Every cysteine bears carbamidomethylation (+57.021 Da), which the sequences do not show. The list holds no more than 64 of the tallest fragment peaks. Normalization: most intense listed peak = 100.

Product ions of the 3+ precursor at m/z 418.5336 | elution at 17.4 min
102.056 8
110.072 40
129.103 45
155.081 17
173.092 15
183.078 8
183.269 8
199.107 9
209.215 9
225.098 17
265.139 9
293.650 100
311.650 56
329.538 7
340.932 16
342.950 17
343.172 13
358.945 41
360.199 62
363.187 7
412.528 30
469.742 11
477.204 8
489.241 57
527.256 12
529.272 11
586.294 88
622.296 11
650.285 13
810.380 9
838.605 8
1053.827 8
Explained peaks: nothing assigned
Candidate: unidentified
Observed mass: 1252.579 Da

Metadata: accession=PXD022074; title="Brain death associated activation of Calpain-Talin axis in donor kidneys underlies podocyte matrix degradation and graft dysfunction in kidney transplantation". Taxon: Homo sapiens. Sample details: run type: fraction series; material: kidney cortex biopsy, pooled; fraction: gel slice 14. Protease for the digest: trypsin. Which instrument? Q Exactive HF.